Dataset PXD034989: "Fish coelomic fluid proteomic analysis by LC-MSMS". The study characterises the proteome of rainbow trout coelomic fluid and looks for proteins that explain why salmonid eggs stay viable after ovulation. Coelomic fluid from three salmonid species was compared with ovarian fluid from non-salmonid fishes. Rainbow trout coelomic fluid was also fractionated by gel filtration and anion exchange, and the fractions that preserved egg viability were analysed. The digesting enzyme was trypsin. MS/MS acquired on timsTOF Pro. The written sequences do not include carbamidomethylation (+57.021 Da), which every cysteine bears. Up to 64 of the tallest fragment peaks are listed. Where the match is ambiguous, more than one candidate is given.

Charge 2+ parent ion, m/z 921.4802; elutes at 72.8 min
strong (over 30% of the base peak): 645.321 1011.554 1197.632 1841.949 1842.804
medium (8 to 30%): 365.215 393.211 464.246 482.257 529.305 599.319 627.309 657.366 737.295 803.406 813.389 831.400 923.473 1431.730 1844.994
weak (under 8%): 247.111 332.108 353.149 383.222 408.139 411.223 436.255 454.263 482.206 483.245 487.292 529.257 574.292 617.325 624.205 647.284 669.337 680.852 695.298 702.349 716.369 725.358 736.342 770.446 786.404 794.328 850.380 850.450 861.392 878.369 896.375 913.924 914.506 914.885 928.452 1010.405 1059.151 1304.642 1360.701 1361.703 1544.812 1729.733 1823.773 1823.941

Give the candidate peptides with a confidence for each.
1. EPAIAYWPGSIQPGVTR (0.99)

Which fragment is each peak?
529.305	y5
657.366	y6
770.446	y7
914.506	y9
1011.554	y10
1197.632	y11
599.319	y11 2+
1360.701	y12
680.852	y12 2+
1431.730	y13
716.369	y13 2+
1544.812	y14
411.223	b4
482.257	b5
645.321	b6
831.400	b7
928.452	b8
393.211	b4-H2O
464.246	b5-H2O
627.309	b6-H2O
813.389	b7-H2O
454.263	a5
617.325	a6
803.406	a7
1841.949	precursor
1361.703	y12 iso1

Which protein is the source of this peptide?
Arylsulfatase A-like (LOC113073071, A0A6P6MZQ5, Carassius auratus), residues 314 to 330; the same sequence is also encoded elsewhere (other genes: 19).

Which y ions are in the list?
y5, y6, y7, y9, y10, y11, y12, y13 and y14.